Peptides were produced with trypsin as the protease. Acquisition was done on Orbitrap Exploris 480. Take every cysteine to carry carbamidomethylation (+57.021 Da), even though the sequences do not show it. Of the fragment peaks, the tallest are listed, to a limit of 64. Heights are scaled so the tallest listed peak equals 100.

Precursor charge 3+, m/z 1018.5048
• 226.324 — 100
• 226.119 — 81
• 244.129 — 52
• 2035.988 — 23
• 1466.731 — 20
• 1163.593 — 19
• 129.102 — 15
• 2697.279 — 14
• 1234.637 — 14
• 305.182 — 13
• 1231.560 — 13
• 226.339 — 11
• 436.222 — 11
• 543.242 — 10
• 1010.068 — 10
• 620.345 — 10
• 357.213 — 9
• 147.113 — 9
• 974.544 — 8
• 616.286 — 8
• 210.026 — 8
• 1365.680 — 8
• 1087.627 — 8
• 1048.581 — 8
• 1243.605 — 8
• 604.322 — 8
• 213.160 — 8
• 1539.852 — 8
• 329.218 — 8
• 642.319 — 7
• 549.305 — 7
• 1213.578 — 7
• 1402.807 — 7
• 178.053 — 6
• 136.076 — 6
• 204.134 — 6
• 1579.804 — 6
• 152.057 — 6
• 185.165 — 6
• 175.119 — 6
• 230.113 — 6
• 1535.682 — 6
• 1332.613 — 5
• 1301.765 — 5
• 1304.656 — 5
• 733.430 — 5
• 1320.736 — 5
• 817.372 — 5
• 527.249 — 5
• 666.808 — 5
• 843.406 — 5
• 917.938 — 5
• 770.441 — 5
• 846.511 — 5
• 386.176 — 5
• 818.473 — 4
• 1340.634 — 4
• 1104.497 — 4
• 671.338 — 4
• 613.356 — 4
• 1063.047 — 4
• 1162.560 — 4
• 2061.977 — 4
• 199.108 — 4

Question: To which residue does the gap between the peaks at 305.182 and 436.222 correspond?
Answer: Gap: 131.040 | Match: methionine (M) | Residue mass: 131.040

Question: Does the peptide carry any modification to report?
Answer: Negative.

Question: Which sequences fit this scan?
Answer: GSVLPDSDKKADCTITMADSDLLALMTGK
Estimated confidence: 90%

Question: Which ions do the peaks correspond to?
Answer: 147.113 [y1], 204.134 [y2], 305.182 [y3], 436.222 [y4], 549.305 [y5], 620.345 [y6], 733.430 [y7], 846.511 [y8], 1048.581 [y10], 1163.593 [y11], 1234.637 [y12], 1365.680 [y13], 1466.731 [y14], 1579.804 [y15], 2697.279 [y25], 244.129 [b3], 357.213 [b4], 1104.497 [b21²⁺], 129.102 [y1-H2O], 1340.634 [y25-NH3²⁺], 226.119 [b3-H2O], 329.218 [a4], 185.165 [VL-CO internal], 213.160 [VL internal], 543.242 [PDSDK internal], 671.338 [PDSDKK internal]

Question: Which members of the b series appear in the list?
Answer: b3, b4 and b21.